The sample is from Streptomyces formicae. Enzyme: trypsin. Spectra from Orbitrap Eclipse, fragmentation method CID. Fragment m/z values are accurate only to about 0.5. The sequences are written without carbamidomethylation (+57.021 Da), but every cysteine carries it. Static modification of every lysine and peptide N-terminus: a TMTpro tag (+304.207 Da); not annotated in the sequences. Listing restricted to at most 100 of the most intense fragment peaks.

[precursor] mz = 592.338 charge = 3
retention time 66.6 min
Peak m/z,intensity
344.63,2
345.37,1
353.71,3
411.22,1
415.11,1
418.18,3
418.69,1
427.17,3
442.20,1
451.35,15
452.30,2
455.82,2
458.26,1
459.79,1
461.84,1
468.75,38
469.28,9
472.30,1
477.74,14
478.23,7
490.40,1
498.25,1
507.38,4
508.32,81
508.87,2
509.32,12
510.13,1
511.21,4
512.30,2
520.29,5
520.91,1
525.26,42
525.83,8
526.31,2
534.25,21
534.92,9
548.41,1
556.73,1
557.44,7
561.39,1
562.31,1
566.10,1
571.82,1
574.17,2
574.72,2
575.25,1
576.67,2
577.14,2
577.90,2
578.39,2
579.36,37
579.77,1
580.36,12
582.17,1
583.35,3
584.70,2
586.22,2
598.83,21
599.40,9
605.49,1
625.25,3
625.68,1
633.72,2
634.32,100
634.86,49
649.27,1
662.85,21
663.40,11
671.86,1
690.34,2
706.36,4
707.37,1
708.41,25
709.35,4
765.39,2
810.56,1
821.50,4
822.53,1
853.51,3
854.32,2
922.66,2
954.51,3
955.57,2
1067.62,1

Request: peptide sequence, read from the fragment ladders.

Neutral precursor mass: 1773.992 Da, from m/z 592.338 at charge 3+.

y ions in order from the C-terminus, measured from water plus a proton (19.018):
y1 451.35: +432.33 = K(+304.21)
y2 508.32: +56.97 = G
y3 579.36: +71.04 = A
y4 708.41: +129.05 = E
y5 821.50: +113.09 = L/I
Taking the last y ion from MH+ leaves 953.50 = a gap (residues unknown)

Reading the b ions from the N-terminus, with a proton (1.007) as the start:
b? 706.36: +705.35 = a gap (residues unknown)
b? 853.51: +147.15 = F
b? 954.51: +101.00 = T

Together the steps give (705.35 Da)FTLEAGK, with each open stretch written as its mass. Mass does not tell L from I, so L stands for either.

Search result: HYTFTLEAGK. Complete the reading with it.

705.35: (tmtpro)-HYT, 705.377 by calculation
The peptide's calculated mass is 1773.991 Da.

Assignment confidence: 99%
Fragment annotation: y1 at 451.35, y2 at 508.32, y3 at 579.36, y4 at 708.41, y5 at 821.50, b3 at 706.36, b3^2 at 353.71, b4 at 853.51, b4^2 at 427.17, b5 at 954.51, b5^2 at 477.74, b6^2 at 534.25, b7^2 at 598.83, b8^2 at 634.32, b9^2 at 662.85, b5-H2O^2 at 468.75, b6-H2O^2 at 525.26, y1 13C at 452.30, b3 13C at 707.37, y4 13C at 709.35, y5 13C at 822.53, b4 13C at 854.32, b5 13C at 955.57